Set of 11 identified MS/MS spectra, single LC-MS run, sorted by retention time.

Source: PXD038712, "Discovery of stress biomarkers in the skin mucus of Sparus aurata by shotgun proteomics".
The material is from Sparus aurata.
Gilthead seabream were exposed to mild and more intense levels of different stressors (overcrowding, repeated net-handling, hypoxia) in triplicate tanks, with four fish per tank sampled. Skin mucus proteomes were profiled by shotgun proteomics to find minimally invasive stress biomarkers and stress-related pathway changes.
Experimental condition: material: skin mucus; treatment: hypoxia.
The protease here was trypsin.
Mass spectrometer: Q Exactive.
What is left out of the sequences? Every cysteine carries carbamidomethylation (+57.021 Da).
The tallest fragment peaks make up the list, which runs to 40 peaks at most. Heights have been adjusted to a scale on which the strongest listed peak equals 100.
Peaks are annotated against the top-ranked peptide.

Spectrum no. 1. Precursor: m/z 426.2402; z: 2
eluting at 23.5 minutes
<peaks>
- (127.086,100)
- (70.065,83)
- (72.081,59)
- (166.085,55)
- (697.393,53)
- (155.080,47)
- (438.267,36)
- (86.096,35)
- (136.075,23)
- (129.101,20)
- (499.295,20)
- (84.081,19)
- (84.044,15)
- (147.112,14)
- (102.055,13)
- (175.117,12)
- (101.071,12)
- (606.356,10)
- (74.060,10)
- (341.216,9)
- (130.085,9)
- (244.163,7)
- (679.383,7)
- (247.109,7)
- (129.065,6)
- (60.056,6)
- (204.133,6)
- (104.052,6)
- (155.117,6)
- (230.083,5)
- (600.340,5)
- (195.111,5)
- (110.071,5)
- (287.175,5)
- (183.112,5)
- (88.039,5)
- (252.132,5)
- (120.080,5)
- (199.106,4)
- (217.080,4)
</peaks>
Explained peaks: 175.117 [y1 +R] | 499.295 [y4 +PIN] | 600.340 [y5 +T] | 697.393 [y6 +P] | 155.080 [b2 +GP] | 252.132 [b3 +P] | 679.383 [y6-H2O] | 127.086 [a2] | 195.111 [int PP] | 199.106 [int PT] | 70.065 [imm P] | 74.060 [imm T] | 86.096 [imm L/I]
Possible peptides:
- GPPTPINR 0.95
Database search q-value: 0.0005; Protein: Metastasis associated 1 family, member 2 (MTA2, A0A671XI21)

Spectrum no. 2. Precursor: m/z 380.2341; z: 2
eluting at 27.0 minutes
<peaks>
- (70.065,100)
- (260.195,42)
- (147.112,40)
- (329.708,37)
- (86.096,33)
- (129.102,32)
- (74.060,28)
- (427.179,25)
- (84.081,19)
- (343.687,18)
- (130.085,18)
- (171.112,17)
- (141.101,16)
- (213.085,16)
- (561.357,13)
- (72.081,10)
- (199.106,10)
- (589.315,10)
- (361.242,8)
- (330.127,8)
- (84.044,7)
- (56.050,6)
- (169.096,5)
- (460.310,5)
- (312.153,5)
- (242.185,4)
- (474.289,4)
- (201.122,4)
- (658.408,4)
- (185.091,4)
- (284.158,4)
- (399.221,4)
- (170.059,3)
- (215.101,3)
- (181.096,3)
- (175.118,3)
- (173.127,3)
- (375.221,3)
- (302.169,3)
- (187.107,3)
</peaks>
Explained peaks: 147.112 [y1 +K] | 260.195 [y2 +I] | 361.242 [y3 +T] | 460.310 [y4 +V] | 561.357 [y5 +T] | 658.408 [y6 +P] | 329.708 [y6²⁺] | 199.106 [b2 +TP] | 399.221 [b4 +TV] | 129.102 [y1-H2O] | 130.085 [y1-NH3] | 242.185 [y2-H2O] | 181.096 [b2-H2O] | 74.060 [a1] | 171.112 [a2] | 173.127 [int TV-CO] | 201.122 [int TV] | 284.158 [int TVT-H2O] | 302.169 [int TVT] | 70.065 [imm P] | 72.081 [imm V] | 84.081 [imm K-NH3] | 86.096 [imm L/I]
Possible peptides:
- TPTVTIK 0.99
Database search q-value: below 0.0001; Protein: Gelsolin (GSN, A0A671U3D8)

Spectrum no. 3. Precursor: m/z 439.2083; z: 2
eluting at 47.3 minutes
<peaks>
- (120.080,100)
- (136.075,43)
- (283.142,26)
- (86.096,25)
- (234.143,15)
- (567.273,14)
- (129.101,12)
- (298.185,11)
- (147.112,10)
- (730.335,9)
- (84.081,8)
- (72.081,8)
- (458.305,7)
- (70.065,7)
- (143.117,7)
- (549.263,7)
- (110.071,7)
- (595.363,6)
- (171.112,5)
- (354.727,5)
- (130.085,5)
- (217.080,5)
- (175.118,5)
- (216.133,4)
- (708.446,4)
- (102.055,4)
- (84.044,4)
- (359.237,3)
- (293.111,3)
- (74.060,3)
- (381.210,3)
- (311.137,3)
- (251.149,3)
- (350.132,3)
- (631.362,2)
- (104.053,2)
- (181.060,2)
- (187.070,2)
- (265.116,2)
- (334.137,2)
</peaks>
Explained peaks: 147.112 [y1 +K] | 234.143 [y2 +S] | 381.210 [y3 +F] | 567.273 [y5 +EG] | 730.335 [y6 +Y] | 311.137 [b2 +FY] | 129.101 [y1-H2O] | 130.085 [y1-NH3] | 216.133 [y2-H2O] | 549.263 [y5-H2O] | 283.142 [a2] | 187.070 [int EG] | 265.116 [int YE-CO] | 293.111 [int YE] | 334.137 [int EGF] | 350.132 [int YEG] | 84.044 [imm E-H2O] | 84.081 [imm K-NH3] | 102.055 [imm E] | 120.080 [imm F] | 136.075 [imm Y]
Possible peptides:
- FYEGFSK 0.99
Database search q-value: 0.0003
Further peaks fit a co-eluting peptide: AVLHVALR, charge 2, m/z 439.78; its peaks: 171.112 [b2] | 175.118 [y1] | 359.237 [y3] | 458.305 [y4] | 595.363 [y5] | 708.446 [y6]

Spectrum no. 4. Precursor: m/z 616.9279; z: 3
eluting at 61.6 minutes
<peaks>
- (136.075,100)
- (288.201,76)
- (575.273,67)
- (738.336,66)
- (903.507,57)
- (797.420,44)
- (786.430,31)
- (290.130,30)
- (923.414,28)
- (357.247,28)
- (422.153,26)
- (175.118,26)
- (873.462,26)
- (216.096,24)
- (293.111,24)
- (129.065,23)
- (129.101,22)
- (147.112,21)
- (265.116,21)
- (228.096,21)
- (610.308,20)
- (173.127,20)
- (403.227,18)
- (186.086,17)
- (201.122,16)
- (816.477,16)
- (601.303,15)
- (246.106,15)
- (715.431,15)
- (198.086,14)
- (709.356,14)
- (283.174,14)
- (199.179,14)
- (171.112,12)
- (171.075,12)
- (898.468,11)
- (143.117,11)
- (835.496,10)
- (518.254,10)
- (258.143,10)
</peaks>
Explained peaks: 175.118 [y1 +R] | 288.201 [y2 +L] | 403.227 [y3 +D] | 518.254 [y4 +D] | 575.273 [y5 +G] | 738.336 [y6 +Y] | 923.414 [y8 +GQ] | 293.111 [b2 +YE] | 422.153 [b3 +E] | 265.116 [a2] | 129.065 [int AG] | 186.086 [int GQ] | 198.086 [int QS-H2O] | 216.096 [int QS] | 228.096 [int SSA-H2O] | 246.106 [int SSA] | 136.075 [imm Y]
Possible peptides:
- YEEMQSSAGQYGDDLR 0.99
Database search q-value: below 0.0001

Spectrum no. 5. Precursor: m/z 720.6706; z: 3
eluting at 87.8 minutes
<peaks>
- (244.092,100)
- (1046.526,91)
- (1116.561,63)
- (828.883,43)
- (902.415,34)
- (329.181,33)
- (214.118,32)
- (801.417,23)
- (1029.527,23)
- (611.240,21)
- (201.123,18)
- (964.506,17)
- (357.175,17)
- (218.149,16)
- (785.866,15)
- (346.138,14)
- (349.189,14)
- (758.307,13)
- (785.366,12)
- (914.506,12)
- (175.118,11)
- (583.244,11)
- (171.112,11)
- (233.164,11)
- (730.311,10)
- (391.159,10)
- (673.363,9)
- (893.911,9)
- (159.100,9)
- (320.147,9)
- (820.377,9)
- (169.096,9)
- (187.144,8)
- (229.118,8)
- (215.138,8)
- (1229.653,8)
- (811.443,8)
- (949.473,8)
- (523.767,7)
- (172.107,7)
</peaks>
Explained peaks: 218.149 [y2 +AK] | 349.189 [y3 +M] | 949.473 [y11] | 1046.526 [y12 +P] | 523.767 [y12²⁺] | 785.366 [y17²⁺] | 828.883 [y18²⁺ +S] | 902.415 [y19²⁺ +F] | 244.092 [b3 +AGD] | 357.175 [b4 +L] | 201.123 [y2-NH3] | 820.377 [y18-NH3²⁺] | 893.911 [y19-NH3²⁺] | 329.181 [a4] | 171.112 [int GI] | 229.118 [int DL] | 785.866 [y17²⁺ 13C]
Possible peptides:
- AGDLFSAEDAHPTGTGGGGIMAK 0.90
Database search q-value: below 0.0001; Protein: PRA1 family protein (RABAC1, A0A671Z124)

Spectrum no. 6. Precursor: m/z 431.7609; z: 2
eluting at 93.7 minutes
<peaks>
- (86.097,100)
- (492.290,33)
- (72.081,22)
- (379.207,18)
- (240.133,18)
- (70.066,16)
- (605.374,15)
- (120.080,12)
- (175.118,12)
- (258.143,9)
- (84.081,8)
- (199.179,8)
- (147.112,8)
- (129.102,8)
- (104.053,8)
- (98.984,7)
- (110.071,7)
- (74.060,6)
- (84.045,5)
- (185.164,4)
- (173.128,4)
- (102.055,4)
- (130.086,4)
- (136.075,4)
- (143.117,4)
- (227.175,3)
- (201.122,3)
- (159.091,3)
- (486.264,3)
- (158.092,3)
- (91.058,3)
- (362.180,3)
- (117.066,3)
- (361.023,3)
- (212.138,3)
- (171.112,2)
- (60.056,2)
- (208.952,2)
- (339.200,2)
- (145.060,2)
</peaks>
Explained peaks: 175.118 [y1 +R] | 379.207 [y3 +GF] | 492.290 [y4 +L] | 605.374 [y5 +I] | 145.060 [b2 +GS] | 258.143 [b3 +L] | 158.092 [y1-NH3] | 362.180 [y3-NH3] | 240.133 [b3-H2O] | 117.066 [a2] | 143.117 [int LG-CO] | 171.112 [int LG] | 173.128 [int SL-CO] | 199.179 [int LI-CO] | 201.122 [int SL] | 227.175 [int LI] | 86.097 [imm L/I] | 120.080 [imm F]
Possible peptides:
- GSLILGFR 0.99
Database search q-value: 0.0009; Protein: Leucine rich pentatricopeptide repeat containing (LRPPRC, A0A671YBL8)

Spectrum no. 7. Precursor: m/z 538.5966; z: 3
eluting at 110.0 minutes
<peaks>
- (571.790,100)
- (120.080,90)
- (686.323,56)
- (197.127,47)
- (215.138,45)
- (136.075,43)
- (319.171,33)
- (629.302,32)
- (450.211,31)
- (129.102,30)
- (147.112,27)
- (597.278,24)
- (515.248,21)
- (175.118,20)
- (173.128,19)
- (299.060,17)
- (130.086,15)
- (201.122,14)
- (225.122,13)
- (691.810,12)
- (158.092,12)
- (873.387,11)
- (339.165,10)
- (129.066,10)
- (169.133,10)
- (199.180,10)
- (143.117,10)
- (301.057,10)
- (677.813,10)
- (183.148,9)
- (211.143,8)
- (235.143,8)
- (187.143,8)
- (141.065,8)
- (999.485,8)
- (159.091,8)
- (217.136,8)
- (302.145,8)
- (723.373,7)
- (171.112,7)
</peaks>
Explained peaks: 175.118 [y1 +R] | 319.171 [y3 +SG] | 450.211 [y4 +M] | 597.278 [y5 +F] | 873.387 [y7 +FE] | 515.248 [y8²⁺ +R] | 571.790 [y9²⁺ +I] | 629.302 [y10²⁺ +D] | 686.323 [y11²⁺ +N] | 158.092 [y1-NH3] | 302.145 [y3-NH3] | 677.813 [y11-NH3²⁺] | 225.122 [b2-H2O] | 339.165 [b3-H2O] | 723.373 [b6-H2O] | 999.485 [b8-H2O] | 215.138 [a2] | 120.080 [imm F]
Possible peptides:
- ELNDIRFEFMSGR 0.99
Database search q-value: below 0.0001; Protein: non-specific serine/threonine protein kinase (oxsr1, A0A671YA20)

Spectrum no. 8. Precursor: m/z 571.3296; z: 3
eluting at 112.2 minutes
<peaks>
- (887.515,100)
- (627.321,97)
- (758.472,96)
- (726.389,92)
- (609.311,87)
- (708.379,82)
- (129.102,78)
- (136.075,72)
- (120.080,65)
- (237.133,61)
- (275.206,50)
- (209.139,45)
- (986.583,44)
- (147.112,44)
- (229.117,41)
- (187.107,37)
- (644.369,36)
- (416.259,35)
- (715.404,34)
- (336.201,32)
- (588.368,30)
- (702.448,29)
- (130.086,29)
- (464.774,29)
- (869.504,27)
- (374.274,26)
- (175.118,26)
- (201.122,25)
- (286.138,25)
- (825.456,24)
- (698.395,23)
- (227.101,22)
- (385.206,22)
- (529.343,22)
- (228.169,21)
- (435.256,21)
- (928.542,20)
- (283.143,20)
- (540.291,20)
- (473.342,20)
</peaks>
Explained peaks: 147.112 [y1 +K] | 275.206 [y2 +K] | 374.274 [y3 +V] | 473.342 [y4 +V] | 588.368 [y5 +D] | 758.472 [y7 +GL] | 887.515 [y8 +E] | 986.583 [y9 +V] | 237.133 [b2 +HV] | 336.201 [b3 +V] | 540.291 [b5 +FG] | 627.321 [b6 +S] | 726.389 [b7 +V] | 825.456 [b8 +V] | 129.102 [y1-H2O] | 130.086 [y1-NH3] | 869.504 [y8-H2O] | 435.256 [y8-H2O²⁺] | 609.311 [b6-H2O] | 708.379 [b7-H2O] | 209.139 [a2] | 698.395 [a7] | 187.107 [int SV] | 201.122 [int VE-CO] | 228.169 [int VK] | 229.117 [int VE] | 286.138 [int VEG] | 385.206 [int VVEG] | 120.080 [imm F]
Possible peptides:
- HVVFGSVVEGLDVVKK 0.99
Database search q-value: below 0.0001; Protein: Peptidyl-prolyl cis-trans isomerase (LOC115592637, A0A671YP63)

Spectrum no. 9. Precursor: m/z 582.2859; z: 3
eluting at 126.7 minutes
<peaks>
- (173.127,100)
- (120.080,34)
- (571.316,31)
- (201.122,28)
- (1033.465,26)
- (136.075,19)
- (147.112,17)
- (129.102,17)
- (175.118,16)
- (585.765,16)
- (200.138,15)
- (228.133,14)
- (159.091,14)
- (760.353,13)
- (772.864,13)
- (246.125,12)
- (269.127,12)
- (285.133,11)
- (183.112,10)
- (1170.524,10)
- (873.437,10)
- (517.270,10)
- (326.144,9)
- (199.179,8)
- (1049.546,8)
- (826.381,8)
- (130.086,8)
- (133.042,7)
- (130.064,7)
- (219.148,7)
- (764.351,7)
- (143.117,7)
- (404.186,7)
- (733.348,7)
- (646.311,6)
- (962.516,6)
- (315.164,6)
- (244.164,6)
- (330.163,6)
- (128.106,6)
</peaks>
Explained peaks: 175.118 [y1 +R] | 404.186 [y3 +ND] | 517.270 [y4 +L] | 646.311 [y5 +E] | 760.353 [y6 +N] | 873.437 [y7 +L] | 1033.465 [y8 +C] | 1170.524 [y9 +H] | 585.765 [y9²⁺] | 772.864 [y12²⁺ +NLF] | 201.122 [b2 +SI] | 315.164 [b3 +N] | 764.351 [y12-NH3²⁺] | 183.112 [b2-H2O] | 173.127 [a2] | 200.138 [int IN-CO] | 228.133 [int IN] | 285.133 [int FH] | 120.080 [imm F] | 133.042 [imm C(cam)]
Possible peptides:
- SINLFHCLNELNDR 0.99
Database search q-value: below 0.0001

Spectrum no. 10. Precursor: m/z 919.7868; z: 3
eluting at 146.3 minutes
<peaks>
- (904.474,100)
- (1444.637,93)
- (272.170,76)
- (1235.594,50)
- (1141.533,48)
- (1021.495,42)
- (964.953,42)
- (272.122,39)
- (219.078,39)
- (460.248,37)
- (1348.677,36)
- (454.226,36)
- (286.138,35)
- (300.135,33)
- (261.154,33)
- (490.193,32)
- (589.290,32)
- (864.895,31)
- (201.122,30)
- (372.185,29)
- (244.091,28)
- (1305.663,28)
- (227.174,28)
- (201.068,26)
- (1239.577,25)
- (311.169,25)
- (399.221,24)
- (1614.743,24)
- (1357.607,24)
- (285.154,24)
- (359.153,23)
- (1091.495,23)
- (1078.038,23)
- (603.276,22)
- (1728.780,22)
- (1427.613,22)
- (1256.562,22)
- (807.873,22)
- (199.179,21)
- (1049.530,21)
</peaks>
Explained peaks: 261.154 [y2 +NK] | 460.248 [y4 +AQ] | 589.290 [y5 +E] | 1141.533 [y10] | 1256.562 [y11 +D] | 1357.607 [y12 +T] | 1444.637 [y13 +S] | 1614.743 [y15 +GI] | 807.873 [y15²⁺] | 1728.780 [y16 +N] | 864.895 [y16²⁺] | 964.953 [y18²⁺ +SI] | 1021.495 [y19²⁺ +L] | 1078.038 [y20²⁺ +I] | 219.078 [b2 +MS] | 490.193 [b5 +VGD] | 603.276 [b6 +I] | 372.185 [y3-NH3] | 1427.613 [y13-NH3] | 201.068 [b2-H2O] | 300.135 [b3-H2O] | 199.179 [int II-CO] | 201.122 [int LS] | 227.174 [int II] | 272.122 [int VGD] | 285.154 [int ING] | 286.138 [int GDI] | 359.153 [int SVGD] | 399.221 [int GDII]
Possible peptides:
- MSVGDIILSINGISTDGMNHLEAQNK 0.99
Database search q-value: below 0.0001; Protein: PDZ and LIM domain 5b (PDLIM5, A0A671XU18)

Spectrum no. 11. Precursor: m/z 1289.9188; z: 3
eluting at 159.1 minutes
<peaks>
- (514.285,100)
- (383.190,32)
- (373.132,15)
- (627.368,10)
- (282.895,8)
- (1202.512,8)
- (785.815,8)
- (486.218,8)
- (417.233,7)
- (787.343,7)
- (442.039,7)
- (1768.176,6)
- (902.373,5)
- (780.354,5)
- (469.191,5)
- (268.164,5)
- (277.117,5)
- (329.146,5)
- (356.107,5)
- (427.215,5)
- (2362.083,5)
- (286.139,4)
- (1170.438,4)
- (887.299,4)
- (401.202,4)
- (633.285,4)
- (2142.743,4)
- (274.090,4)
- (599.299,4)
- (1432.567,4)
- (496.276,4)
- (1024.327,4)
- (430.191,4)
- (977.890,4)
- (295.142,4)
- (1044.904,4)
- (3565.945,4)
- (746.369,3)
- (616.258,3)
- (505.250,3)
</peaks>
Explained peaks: 417.233 [y4] | 514.285 [y5 +P] | 627.368 [y6 +I] | 329.146 [b4] | 430.191 [b5 +T] | 787.343 [b8 +DEL] | 902.373 [b9 +D] | 1202.512 [b12 +SNV] | 1432.567 [b14 +DD] | 286.139 [y3-H2O] | 496.276 [y5-H2O] | 268.164 [int PLG] | 277.117 [int EF] | 295.142 [int FF] | 373.132 [int NEE] | 383.190 [int PLGD] | 486.218 [int INEE]
Possible peptides:
- GGVDTDELDSNVDDWEEETIEFFINEEIIPLGDL 0.90
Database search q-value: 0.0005; Protein: Eukaryotic translation initiation factor 3 subunit B (EIF3B, A0A671UUP7)